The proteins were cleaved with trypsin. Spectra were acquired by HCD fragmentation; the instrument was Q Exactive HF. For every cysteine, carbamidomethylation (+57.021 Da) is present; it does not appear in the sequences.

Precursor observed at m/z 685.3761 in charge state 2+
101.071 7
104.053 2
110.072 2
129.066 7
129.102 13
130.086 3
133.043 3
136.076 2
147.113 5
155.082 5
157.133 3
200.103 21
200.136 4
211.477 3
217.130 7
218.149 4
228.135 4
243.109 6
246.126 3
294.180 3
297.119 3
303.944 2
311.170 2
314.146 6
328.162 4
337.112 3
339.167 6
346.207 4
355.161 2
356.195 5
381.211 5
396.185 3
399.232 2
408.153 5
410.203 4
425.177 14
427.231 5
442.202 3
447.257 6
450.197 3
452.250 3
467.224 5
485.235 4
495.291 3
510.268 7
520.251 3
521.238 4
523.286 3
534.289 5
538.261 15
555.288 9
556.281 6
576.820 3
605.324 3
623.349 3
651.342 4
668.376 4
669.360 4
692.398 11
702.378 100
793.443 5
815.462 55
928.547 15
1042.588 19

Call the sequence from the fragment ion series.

Precursor m/z = 685.3761, charge = 2+, neutral mass = 1368.738 Da.

y ladder as read from the C-terminus, with water plus a proton (19.018) as the base:
y1 147.113: +128.095 = K
y2 218.149: +71.036 = A
y? 346.207: +128.058 = a gap that could be Q, or A + G
y? 447.257: +101.050 = T
y? 534.289: +87.032 = S
y? 605.324: +71.035 = A
y? 702.378: +97.054 = P
y? 815.462: +113.084 = L/I
y? 928.547: +113.085 = L/I
y? 1042.588: +114.041 = N
MH+ exceeds the last y ion by 327.16, corresponding to an unassigned stretch

Reading from the N-terminal end, the b series starts at a proton (1.007):
b? 129.066: +128.059 = a gap that could be Q, or A + G
b? 200.103: +71.037 = A
b? 328.162: +128.059 = Q
b? 442.202: +114.040 = N
b? 555.288: +113.086 = L/I
b? 668.376: +113.088 = L/I

Together the steps give [gap 128.059]AQNLLPAST[gap 128.058]AK, with each open stretch written as its mass. L = Leu or Ile.

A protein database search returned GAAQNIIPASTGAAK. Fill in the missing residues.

128.059 = GA (calculated 128.059)
128.058 = GA (calculated 128.059)
Peptide mass: 1368.736 Da (calculated).

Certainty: 0.99
Assigned peaks:
147.113 y1
218.149 y2
346.207 y4
447.257 y5
534.289 y6
605.324 y7
702.378 y8
815.462 y9
928.547 y10
1042.588 y11
129.066 b2
200.103 b3
328.162 b4
442.202 b5
555.288 b6
668.376 b7
129.102 y1-H2O
130.086 y1-NH3
399.232 y9-H2O^2
576.820 y12-H2O^2
425.177 b5-NH3
538.261 b6-NH3
651.342 b7-NH3
101.071 a2
228.135 internal NI
243.109 internal QN
314.146 internal AQN
356.195 internal QNI
427.231 internal AQNI
485.235 internal PASTGA